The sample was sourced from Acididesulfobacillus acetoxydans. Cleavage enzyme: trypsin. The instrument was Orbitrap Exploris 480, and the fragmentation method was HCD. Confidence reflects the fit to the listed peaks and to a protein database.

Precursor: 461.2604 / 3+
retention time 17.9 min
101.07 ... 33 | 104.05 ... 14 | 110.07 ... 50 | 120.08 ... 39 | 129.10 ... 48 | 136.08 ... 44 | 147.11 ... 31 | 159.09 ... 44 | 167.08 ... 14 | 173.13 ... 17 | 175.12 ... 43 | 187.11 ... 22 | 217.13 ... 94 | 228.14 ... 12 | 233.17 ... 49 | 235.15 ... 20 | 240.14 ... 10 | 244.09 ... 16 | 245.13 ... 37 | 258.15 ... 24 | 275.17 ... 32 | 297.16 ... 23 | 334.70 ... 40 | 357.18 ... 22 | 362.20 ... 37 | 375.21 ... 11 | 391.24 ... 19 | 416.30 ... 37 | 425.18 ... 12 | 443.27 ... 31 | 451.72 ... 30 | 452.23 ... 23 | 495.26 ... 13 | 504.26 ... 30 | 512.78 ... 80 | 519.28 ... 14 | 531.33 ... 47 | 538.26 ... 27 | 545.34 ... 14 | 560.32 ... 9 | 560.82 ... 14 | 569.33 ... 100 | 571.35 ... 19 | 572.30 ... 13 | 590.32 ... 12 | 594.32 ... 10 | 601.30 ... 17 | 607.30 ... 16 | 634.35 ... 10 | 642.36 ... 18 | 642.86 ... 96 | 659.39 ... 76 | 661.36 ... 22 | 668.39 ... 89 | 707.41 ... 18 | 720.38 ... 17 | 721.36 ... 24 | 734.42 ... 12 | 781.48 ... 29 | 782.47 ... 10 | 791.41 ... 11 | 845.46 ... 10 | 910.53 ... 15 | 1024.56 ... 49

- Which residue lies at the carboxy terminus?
  R (arginine).

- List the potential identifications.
  PFINEIHDKIR, probability 99%

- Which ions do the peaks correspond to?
  H immonium 110.07, F immonium 120.08, y_1 175.12, a_2 217.13, internal IN 228.14, internal NE 244.09, b_2 245.13, y_5^2 334.70, internal INE 357.18, internal FIN 375.21, y_6^2 391.24, y_3 416.30, y_8^2 512.78, y_4 531.33, y_9-H2O^2 560.32, y_9-NH3^2 560.82, y_9^2 569.33, b_5 601.30, y_10-NH3^2 634.35, y_10^2 642.86, y_5 668.39, y_6 781.48, y_8 1024.56
Looks chimeric with: HGETLWNLEKR, 3+, precursor 461.58. Ions: b_4 425.18, b_5 538.26, y_4 545.34, y_5 659.39, y_6 845.46